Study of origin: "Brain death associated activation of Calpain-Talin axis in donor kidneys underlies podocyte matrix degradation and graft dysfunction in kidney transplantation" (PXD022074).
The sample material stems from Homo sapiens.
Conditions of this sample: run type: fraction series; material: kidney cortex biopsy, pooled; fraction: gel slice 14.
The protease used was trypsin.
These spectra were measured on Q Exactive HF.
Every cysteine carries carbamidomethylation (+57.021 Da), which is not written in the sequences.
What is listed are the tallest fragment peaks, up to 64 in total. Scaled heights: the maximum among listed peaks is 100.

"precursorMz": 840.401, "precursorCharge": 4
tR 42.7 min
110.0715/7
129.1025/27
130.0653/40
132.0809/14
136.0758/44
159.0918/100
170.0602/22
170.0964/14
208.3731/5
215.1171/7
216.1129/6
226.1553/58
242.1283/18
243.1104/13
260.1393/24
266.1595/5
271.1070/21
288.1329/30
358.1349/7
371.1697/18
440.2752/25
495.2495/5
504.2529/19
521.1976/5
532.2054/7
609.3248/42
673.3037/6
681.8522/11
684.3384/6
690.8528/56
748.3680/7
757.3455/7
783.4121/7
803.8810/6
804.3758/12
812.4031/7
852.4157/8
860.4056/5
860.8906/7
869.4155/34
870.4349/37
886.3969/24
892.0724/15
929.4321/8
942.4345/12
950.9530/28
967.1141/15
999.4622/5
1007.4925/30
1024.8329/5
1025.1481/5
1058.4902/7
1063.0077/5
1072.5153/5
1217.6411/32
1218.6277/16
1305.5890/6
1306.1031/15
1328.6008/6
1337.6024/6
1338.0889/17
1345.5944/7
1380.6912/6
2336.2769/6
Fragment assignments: 159.0918 -> imm W; 226.1553 -> internal-PK; 690.8528 -> y11^2+; 136.0758 -> imm Y; 609.3248 -> y10^2+; 870.4349 -> y7; 869.4155 -> y14^2+; 1217.6411 -> y10; 1007.4925 -> y8; 288.1329 -> b2; 950.9530 -> y15^2+; 129.1025 -> y1-H2O; 440.2752 -> y3; 260.1393 -> a2; 504.2529 -> y8^2+; 371.1697 -> b3-H2O; 967.1141 -> y24^3+; 892.0724 -> y22^3+; 942.4345 -> y15-NH3^2+; 681.8522 -> y11-H2O^2+; 852.4157 -> y7-H2O; 783.4121 -> y6; 110.0715 -> imm H; 1345.5944 -> b12; 358.1349 -> internal-NQD; 860.8906 -> y14-NH3^2+; 532.2054 -> internal-PTM[Oxidation]AD; 812.4031 -> y13^2+; 748.3680 -> y12^2+; 1380.6912 -> y11; 673.3037 -> b12^2+; 684.3384 -> y5; 803.8810 -> y13-NH3^2+; 1328.6008 -> b12-NH3; 1337.6024 -> y22^2+; 1063.0077 -> y17-H2O^2+; 521.1976 -> internal-YNQD; 495.2495 -> y8-H2O^2+; 860.4056 -> y14-H2O^2+; 266.1595 -> y2-H2O
Likeliest peptide: WTTAPKPTM[Oxidation]ADELYNQDYPIHSVEDRHK (secure)
Modified residues: oxidation on M9 | Elemental formula: C148H220N40O48S | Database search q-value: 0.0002 | Source protein: Glycine amidinotransferase, mitochondrial (GATM, P50440) | Protein positions: 210-237